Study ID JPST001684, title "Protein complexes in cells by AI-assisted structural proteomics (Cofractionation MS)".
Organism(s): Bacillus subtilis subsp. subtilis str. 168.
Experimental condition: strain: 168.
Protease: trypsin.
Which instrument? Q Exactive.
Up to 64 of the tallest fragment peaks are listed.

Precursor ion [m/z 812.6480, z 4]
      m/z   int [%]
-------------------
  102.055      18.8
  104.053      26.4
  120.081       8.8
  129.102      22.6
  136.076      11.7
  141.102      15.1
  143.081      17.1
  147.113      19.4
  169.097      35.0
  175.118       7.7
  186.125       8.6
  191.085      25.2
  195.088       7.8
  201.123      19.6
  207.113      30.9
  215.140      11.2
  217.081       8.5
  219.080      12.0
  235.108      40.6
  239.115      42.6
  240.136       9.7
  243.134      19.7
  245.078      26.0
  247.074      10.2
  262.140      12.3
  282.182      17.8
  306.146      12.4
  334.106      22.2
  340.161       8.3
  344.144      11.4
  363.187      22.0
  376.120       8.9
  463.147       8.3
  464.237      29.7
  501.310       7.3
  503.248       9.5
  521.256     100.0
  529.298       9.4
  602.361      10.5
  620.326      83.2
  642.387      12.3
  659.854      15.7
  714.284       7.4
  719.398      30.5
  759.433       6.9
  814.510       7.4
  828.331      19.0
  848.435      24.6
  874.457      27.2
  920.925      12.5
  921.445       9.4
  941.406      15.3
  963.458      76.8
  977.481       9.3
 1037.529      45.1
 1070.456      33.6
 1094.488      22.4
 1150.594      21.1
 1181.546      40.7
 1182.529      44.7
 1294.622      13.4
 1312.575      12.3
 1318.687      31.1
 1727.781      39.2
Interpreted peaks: y1 +K (147.113) | y2 +D (262.140) | y3 +T (363.187) | y4 +T (464.237) | y5 +G (521.256) | y6 +V (620.326) | y7 +V (719.398) | y8 +E (848.435) | y9 +D (963.458) | y10 +M (1094.488) | y11 +S (1181.546) | y12 +I (1294.622) | b2 +TH (239.115) | b3 +T (340.161) | b6 +MEN (714.284) | b8 +GG (828.331) | b9 +I (941.406) | b10 +E (1070.456) | b12 +LE (1312.575) | b16 (1727.781) | b17++ +L (920.925) | b18++ +I (977.481) | y1-H2O (129.102) | y5-H2O (503.248) | GK internal (186.125) | SM-CO internal (191.085) | IS internal (201.123) | IE-CO internal (215.140) | TD internal (217.081) | SM internal (219.080) | IE internal (243.134) | DE internal (245.078) | MD internal (247.074) | SMD internal (334.106) | DEV internal (344.144) | MDE internal (376.120) | SMDE internal (463.147) | Imm-E (102.055) | Imm-M (104.053)
Suggested sequence: THTMENGGIELETGKELIISMDEVVGTTDK
Estimated confidence: high, 99%
Modified residues: none
Calculated mass: 3246.5636 Da
Share of listed intensity explained: 67%
Backbone bonds with an ion: 21 of 29
From protein: Pyruvate kinase (pyk, P80885)
Species: Bacillus subtilis
Observed mass: 3246.563 Da
Residues the ladder does not order: T1-H2, M4-N6, L11-E12, T13-E16